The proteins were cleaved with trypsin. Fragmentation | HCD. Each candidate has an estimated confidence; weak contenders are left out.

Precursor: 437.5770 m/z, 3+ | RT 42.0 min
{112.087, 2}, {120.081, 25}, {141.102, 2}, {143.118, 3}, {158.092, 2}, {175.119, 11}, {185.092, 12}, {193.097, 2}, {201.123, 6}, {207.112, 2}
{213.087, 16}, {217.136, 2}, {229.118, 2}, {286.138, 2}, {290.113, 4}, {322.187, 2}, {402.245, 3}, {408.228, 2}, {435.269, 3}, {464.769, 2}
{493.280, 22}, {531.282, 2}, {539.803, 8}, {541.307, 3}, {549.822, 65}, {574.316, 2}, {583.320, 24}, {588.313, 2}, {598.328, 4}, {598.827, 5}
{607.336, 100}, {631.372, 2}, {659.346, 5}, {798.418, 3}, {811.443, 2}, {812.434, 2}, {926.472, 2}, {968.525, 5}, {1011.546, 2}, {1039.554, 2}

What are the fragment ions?
607.336 → y(10)^2
549.822 → y(9)^2
493.280 → y(8)^2
213.087 → b(2)
185.092 → a(2)
175.119 → y(1)
201.123 → internal-DL-CO
598.827 → y(10)-NH3^2
968.525 → y(8)-NH3
659.346 → y(5)
598.328 → y(10)-H2O^2
798.418 → y(6)-NH3
541.307 → y(9)-NH3^2
402.245 → y(3)
158.092 → y(1)-NH3
464.769 → y(7)^2
229.118 → internal-DL
112.087 → Imm-R-NH3
286.138 → internal-DLG
408.228 → y(6)^2

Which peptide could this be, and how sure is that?
1. PDLGLRQENIR, secure

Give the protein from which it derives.
Pyruvate carboxylase, mitochondrial (PC, P11498, Homo sapiens), residues 358 to 368; number of other genes with the same peptide: 2.

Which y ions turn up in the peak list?
y1, y3, y5, y6, y7, y8, y9 and y10.

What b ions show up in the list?
b2.

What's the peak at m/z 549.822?
For m/z 549.822, the assignment is y(9)^2: the last 9 residues (LGLRQENIR), charge 2+.